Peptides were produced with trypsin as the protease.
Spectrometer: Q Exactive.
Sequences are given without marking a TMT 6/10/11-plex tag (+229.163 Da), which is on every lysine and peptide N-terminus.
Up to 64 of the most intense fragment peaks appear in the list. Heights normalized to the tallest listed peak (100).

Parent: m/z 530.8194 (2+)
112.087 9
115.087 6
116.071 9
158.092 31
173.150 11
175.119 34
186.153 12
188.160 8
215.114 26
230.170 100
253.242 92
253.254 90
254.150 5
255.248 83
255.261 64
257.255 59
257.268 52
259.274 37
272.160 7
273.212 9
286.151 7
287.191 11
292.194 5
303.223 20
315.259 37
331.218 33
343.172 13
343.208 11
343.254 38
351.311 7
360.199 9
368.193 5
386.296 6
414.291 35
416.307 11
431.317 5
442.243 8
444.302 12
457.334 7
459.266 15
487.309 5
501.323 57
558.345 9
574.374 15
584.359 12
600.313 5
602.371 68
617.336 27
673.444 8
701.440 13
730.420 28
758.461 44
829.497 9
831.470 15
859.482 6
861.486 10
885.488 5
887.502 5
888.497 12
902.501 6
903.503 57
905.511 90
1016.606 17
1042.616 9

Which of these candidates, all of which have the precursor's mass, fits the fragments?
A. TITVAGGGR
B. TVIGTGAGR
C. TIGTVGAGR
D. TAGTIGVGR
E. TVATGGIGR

It is C, TIGTVGAGR. Matched fragment ions of the b and y series: 6 for A, 7 for B, 12 for C, 6 for D and 7 for E.

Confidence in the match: 99%
Ion assignments: immonium R-NH3 (112.087) | y1-NH3 (158.092) | y1 (175.119) | y2-NH3 (215.114) | cleaved tag (230.170) | int IGT-H2O (254.150) | int IGT (272.160) | y3-NH3 (286.151) | a1 (303.223) | b1 (331.218) | y4-NH3 (343.172) | y4 (360.199) | a2 (416.307) | y5-NH3 (442.243) | b2 (444.302) | y5 (459.266) | b3 (501.323) | a4 (574.374) | b4-H2O (584.359) | y7-NH3 (600.313) | b4 (602.371) | y7 (617.336) | a5 (673.444) | b5 (701.440) | y8 (730.420) | b6 (758.461) | b7 (829.497)